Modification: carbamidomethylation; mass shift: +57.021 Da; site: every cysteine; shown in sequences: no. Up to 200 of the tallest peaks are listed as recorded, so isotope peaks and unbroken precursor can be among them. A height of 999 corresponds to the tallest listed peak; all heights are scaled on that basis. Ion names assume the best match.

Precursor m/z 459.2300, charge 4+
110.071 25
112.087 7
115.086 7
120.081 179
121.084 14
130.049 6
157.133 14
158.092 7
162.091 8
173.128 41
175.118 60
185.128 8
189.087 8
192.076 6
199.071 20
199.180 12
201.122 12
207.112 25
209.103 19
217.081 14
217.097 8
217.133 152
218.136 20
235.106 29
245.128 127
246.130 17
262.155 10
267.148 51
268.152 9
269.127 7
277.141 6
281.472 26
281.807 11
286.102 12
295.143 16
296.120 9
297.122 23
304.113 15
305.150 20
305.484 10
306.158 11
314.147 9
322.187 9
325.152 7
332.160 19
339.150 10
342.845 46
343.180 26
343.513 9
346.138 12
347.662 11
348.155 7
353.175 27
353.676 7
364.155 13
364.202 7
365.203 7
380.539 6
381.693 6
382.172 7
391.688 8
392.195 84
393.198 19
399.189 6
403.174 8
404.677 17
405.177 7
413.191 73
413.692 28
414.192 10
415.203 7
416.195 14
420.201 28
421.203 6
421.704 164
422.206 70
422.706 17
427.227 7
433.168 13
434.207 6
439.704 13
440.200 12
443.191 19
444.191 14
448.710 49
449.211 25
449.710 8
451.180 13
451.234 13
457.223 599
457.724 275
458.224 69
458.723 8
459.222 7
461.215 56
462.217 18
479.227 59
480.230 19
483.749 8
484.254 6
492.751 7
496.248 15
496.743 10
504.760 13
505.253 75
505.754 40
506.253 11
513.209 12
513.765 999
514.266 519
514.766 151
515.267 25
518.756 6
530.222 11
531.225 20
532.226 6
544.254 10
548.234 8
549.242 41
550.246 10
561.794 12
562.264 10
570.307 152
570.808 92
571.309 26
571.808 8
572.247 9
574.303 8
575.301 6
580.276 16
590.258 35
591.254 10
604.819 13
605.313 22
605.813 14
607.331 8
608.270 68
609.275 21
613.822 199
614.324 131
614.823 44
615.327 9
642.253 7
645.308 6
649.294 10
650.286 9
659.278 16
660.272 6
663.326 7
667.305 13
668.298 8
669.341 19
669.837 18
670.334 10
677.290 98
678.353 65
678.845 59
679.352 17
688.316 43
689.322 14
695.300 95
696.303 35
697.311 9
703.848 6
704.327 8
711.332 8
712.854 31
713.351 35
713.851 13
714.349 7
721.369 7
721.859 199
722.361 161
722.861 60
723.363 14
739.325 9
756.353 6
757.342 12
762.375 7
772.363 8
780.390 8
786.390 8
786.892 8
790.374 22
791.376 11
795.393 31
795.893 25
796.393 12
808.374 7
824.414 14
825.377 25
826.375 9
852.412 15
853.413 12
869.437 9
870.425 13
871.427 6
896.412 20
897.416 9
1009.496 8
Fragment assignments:
175.118 y1
306.158 y2
420.201 y3
549.242 y4
353.175 y5++
421.704 y6++
281.472 y6+++
457.223 y7++
305.150 y7+++
513.765 y8++
342.845 y8+++
570.307 y9++
380.539 y9+++
613.822 y10++
721.859 y12++
795.393 y13++
245.128 b2
392.195 b3
479.227 b4
608.270 b5
695.300 b6
158.092 y1-NH3
403.174 y3-NH3
688.316 y5-NH3
825.377 y6-NH3
413.191 y6-NH3++
896.412 y7-NH3
448.710 y7-NH3++
1009.496 y8-NH3
504.760 y8-H2O++
505.253 y8-NH3++
561.794 y9-NH3++
604.819 y10-H2O++
605.313 y10-NH3++
669.341 y11-H2O++
712.854 y12-H2O++
713.351 y12-NH3++
786.390 y13-H2O++
461.215 b4-H2O
590.258 b5-H2O
677.290 b6-H2O
790.374 b7-H2O
217.133 a2
364.202 a3
451.234 a4
580.276 a5
667.305 a6
157.133 int. LA-CO
173.128 int. SI-CO
185.128 int. LA
189.087 int. SE-CO
199.071 int. SE-H2O
201.122 int. SI
207.112 int. FS-CO
209.103 int. AH
217.081 int. SE
217.097 int. FS-H2O
235.106 int. FS
267.148 int. FF-CO
286.102 int. SES-H2O
295.143 int. FF
304.113 int. SES
322.187 int. LAH
365.203 int. AHR
382.172 int. FFS
451.180 int. FSES
110.071 imm(H)
112.087 imm(R-NH3)
120.081 imm(F)
121.084 imm(F) 13C
218.136 a2 13C
246.130 b2 13C
268.152 int. FF-CO 13C
281.807 y6+++ 13C
305.484 y7+++ 13C
343.180 y8+++ 13C
343.513 y8+++ 13C2
353.676 y5++ 13C
393.198 b3 13C
413.692 y6-NH3++ 13C
414.192 y6-NH3++ 13C2
421.203 y3 13C
422.206 y6++ 13C
422.706 y6++ 13C2
449.211 y7-NH3++ 13C
449.710 y7-NH3++ 13C2
457.724 y7++ 13C
458.224 y7++ 13C2
458.723 y7++ 13C3
462.217 b4-H2O 13C
480.230 b4 13C
505.754 y8-NH3++ 13C
506.253 y8-NH3++ 13C2
514.266 y8++ 13C
514.766 y8++ 13C2
515.267 y8++ 13C3
550.246 y4 13C
570.808 y9++ 13C
571.309 y9++ 13C2
571.808 y9++ 13C3
605.813 y10-NH3++ 13C
609.275 b5 13C
614.324 y10++ 13C
614.823 y10++ 13C2
615.327 y10++ 13C3
669.837 y11-H2O++ 13C
670.334 y11-H2O++ 13C2
689.322 y5-NH3 13C
696.303 b6 13C
697.311 b6 13C2
713.851 y12-NH3++ 13C
714.349 y12-NH3++ 13C2
722.361 y12++ 13C
722.861 y12++ 13C2
723.363 y12++ 13C3
786.892 y13-H2O++ 13C
791.376 b7-H2O 13C
795.893 y13++ 13C
796.393 y13++ 13C2
826.375 y6-NH3 13C
897.416 y7-NH3 13C
Possible identities:
1. PFFSESILAHRENMR: 99%
Modified residues: none
Molecular formula: C81H124N24O23S
Precursor mass error: -4.5 ppm
Bonds covered: 13 of 14
Precursor neutral mass: 1832.891 Da
Residues the ladder does not order: P1-F2

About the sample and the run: The sample was sourced from Homo sapiens. Peptides were fragmented with HCD.